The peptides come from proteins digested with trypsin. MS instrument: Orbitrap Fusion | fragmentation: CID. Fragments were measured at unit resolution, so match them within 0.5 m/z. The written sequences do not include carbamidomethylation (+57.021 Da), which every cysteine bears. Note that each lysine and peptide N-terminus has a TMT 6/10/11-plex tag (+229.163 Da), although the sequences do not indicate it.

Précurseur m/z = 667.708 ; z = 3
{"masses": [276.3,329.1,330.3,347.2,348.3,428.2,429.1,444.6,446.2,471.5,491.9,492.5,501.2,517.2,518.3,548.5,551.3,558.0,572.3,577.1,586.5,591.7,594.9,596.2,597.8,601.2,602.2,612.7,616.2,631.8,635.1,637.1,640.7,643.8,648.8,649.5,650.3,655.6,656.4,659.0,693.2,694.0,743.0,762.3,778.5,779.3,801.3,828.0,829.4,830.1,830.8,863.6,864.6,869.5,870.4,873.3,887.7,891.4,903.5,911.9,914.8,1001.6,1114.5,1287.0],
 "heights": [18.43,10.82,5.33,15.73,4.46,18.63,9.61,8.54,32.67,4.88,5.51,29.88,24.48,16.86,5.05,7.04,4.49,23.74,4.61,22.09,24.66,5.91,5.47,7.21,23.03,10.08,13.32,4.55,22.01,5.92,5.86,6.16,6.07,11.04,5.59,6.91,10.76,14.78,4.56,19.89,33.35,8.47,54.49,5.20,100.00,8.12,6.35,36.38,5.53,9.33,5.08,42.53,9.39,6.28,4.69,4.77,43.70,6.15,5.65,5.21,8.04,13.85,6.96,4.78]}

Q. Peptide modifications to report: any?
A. No modifications to list.

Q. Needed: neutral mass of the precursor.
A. It comes to 2000.102 Da, via (m/z − 1.00728) × 3.

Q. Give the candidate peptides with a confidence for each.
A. AEELESLIGDVVAVATR 99%

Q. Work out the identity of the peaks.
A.
276.3 → y2 +TR
347.2 → y3 +A
446.2 → y4 +V
517.2 → y5 +A
616.2 → y6 +V
887.7 → y9 +GDV
601.2 → y12^2 +SLI
801.3 → b5
1001.6 → b7 +SL
1114.5 → b8 +I
558.0 → b8^2
586.5 → b9^2 +G
643.8 → b10^2 +D
693.2 → b11^2 +V
743.0 → b12^2 +V
778.5 → b13^2 +A
828.0 → b14^2 +V
863.6 → b15^2 +A
329.1 → y3-H2O
428.2 → y4-H2O
869.5 → y9-H2O
491.9 → y10-H2O^2
444.6 → y9^2 or b6^2
501.2 → y10^2 or b7^2
518.3 → y5 isotope

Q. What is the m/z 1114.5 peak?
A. At m/z 1114.5 the ion is b8, which denotes the first 8 residues (AEELESLI), charge 1+.

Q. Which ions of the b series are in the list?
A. b5, b7, b8, b9, b10, b11, b12, b13, b14 and b15.